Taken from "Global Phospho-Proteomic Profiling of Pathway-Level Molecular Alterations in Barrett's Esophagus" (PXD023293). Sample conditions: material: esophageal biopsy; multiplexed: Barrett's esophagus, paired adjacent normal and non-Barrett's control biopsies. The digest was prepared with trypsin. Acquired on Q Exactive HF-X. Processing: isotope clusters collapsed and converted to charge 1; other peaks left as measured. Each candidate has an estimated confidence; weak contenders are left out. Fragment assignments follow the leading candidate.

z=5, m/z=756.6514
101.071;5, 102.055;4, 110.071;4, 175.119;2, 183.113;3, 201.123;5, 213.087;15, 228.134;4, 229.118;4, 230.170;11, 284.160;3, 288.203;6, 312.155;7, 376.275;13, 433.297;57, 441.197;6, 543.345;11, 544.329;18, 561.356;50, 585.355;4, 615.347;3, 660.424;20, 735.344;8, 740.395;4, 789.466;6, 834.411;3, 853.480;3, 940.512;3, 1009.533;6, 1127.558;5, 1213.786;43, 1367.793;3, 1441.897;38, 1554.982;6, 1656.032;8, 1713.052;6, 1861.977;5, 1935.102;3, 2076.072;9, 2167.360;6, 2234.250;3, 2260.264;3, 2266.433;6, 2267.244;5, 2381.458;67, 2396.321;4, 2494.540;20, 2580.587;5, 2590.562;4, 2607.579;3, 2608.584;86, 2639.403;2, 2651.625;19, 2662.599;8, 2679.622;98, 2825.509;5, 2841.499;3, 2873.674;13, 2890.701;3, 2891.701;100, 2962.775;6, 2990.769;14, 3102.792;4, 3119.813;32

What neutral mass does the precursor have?
3778.221 Da = 5 × (m/z − 1.00728).

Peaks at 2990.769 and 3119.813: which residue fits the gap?
Peak-to-peak difference 129.044; matches glutamate (E), residue mass 129.043.

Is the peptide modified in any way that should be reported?
Yes, list a TMT 6/10/11-plex tag on the N-terminus, a TMT 6/10/11-plex tag on K2, a TMT 6/10/11-plex tag on K3, a TMT 6/10/11-plex tag on K12 and a TMT 6/10/11-plex tag on K25.

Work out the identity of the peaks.
376.275 -> y1, 433.297 -> y2, 561.356 -> y3, 660.424 -> y4, 789.466 -> y5, 1213.786 -> b5, 1441.897 -> b7, 1554.982 -> b8, 1656.032 -> b9, 1713.052 -> b10, 2167.360 -> b12, 2266.433 -> b13, 2381.458 -> b14, 2494.540 -> b15, 2608.584 -> b16, 2679.622 -> b17, 2891.701 -> b19, 2990.769 -> b20, 3119.813 -> b21, 543.345 -> y3-H2O, 544.329 -> y3-NH3, 2590.562 -> b16-H2O, 2662.599 -> b17-NH3, 2873.674 -> b19-H2O, 3102.792 -> b21-NH3, 2580.587 -> a16, 2651.625 -> a17, 2962.775 -> a20, 201.123 -> int. DI-CO, 213.087 -> int. PD, 228.134 -> int. IN, 229.118 -> int. DI, 312.155 -> int. PDV, 441.197 -> int. PDID, 101.071 -> imm(Q), 102.055 -> imm(E), 230.170 -> intact tag

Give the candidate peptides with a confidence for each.
(tmt)-GK(tmt)K(tmt)PDIDITGPK(tmt)VDINAPDVEVQGK(tmt)
Probability: 99%

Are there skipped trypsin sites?
2 missed, following K2 and K12.

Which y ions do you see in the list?
y1, y2, y3, y4 and y5.